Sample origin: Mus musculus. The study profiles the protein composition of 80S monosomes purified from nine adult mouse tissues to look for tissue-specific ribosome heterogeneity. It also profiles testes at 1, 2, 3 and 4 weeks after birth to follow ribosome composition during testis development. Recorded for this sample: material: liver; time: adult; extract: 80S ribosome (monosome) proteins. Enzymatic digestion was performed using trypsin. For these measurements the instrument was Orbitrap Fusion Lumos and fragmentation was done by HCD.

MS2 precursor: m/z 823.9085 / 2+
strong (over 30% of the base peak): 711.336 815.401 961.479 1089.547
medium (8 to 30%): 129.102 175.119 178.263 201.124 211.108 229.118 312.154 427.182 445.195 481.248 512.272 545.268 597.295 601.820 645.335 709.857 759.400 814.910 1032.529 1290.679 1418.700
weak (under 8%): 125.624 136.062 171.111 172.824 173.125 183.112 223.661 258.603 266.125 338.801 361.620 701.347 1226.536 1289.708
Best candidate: EVESIGAHLNAYSTR (0.99)
Formula: C70H111N21O25
Calculated monoisotopic mass: 1645.8060 Da
Error: -2.2 ppm
Matched intensity: 77%
Backbone bonds with an ion: 10 of 14
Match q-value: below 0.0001
Source protein: Cytochrome b-c1 complex subunit 1, mitochondrial (Uqcrc1, Q9CZ13)
Location: 112-126
Organism: Mus musculus
Observed mass: 1645.802 Da
Order not fixed by the main ion series: H8-L9, A11-T14
Ion assignments: y10 = 1089.547, y8 = 961.479, p-17(2+) = 815.401, y6 = 711.336, b4-18 = 427.182, p-18(2+) = 814.910, a2 = 201.124, y12(2+) = 645.335, y5 = 597.295, y11(2+) = 601.820, y9 = 1032.529, y13(2+) = 709.857, b2 = 229.118, b2-18 = 211.108, y1 = 175.119, b4 = 445.195, y8(2+) = 481.248, y10(2+) = 545.268, y13 = 1418.700, y14(2+) = 759.400, y13-17(2+) = 701.347, int IG = 171.111, int GAH = 266.125